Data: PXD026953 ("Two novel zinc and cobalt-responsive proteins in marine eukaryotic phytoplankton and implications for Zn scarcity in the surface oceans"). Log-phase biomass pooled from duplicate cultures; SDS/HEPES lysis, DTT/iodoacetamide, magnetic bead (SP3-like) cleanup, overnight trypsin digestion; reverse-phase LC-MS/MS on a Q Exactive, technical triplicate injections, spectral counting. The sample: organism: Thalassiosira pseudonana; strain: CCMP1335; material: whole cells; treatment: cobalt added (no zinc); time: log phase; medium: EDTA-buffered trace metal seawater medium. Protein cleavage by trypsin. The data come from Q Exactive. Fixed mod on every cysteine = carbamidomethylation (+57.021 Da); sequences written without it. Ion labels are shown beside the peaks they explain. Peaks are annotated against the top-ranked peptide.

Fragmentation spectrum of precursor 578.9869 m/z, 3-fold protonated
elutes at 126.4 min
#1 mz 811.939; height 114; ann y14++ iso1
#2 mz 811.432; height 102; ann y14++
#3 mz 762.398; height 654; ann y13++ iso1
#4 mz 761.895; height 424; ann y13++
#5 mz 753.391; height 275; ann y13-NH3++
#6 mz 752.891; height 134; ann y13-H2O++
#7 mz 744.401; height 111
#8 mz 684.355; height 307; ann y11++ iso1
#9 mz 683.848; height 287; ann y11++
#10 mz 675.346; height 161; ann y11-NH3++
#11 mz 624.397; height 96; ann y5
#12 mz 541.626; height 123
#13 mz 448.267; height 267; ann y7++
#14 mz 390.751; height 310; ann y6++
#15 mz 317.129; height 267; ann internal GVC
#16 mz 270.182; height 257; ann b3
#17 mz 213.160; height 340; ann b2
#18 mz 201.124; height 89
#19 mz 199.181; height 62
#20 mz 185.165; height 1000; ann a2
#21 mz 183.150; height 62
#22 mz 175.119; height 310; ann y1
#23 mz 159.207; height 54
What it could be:
  LVGVCVPDDRPRPVR (near certain)
Modifications: only the fixed ones
Bond coverage: 8 of 14
Order not fixed by the main ion series: C5-D8, P11-V14